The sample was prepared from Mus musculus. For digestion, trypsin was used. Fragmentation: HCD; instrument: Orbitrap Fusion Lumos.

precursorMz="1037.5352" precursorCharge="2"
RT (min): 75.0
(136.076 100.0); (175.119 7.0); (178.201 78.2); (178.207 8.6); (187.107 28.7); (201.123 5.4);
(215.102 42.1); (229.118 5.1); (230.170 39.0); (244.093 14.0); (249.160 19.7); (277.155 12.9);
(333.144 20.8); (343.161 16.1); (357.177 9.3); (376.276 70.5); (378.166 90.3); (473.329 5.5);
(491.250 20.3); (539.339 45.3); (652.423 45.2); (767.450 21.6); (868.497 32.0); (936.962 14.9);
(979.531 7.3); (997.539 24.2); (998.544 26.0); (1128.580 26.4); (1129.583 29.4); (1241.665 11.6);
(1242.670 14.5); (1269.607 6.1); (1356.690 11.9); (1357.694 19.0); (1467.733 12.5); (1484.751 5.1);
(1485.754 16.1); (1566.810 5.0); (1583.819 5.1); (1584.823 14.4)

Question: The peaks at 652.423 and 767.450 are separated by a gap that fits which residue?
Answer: Measured gap 115.027 versus residue mass 115.027: a match to aspartate (D).

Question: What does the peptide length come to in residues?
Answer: The peptide is 15 residues long.

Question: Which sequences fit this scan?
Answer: DVYIVQDLMETDLYK(+229.16) [99%]

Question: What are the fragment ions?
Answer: 376.276 [y1], 539.339 [y2], 652.423 [y3], 767.450 [y4], 868.497 [y5], 997.539 [y6], 1128.580 [y7], 1241.665 [y8], 1356.690 [y9], 1484.751 [y10], 1583.819 [y11], 215.102 [b2], 378.166 [b3], 491.250 [b4], 979.531 [y6-H2O], 1467.733 [y10-NH3], 187.107 [a2], 201.123 [DL-CO internal], 229.118 [DL internal], 244.093 [QD internal], 249.160 [YI-CO internal], 277.155 [YI internal], 343.161 [VQD internal], 357.177 [QDL internal], 136.076 [immonium Y], 230.170 [cleaved tag], 998.544 [y6 isotope], 1129.583 [y7 isotope], 1242.670 [y8 isotope], 1357.694 [y9 isotope]

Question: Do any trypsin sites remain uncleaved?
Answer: Missed cleavages: none.

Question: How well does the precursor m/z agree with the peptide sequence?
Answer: By calculation the m/z is 1037.5344, which means an error of +0.7 ppm.

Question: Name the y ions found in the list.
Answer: y1, y2, y3, y4, y5, y6, y7, y8, y9, y10 and y11.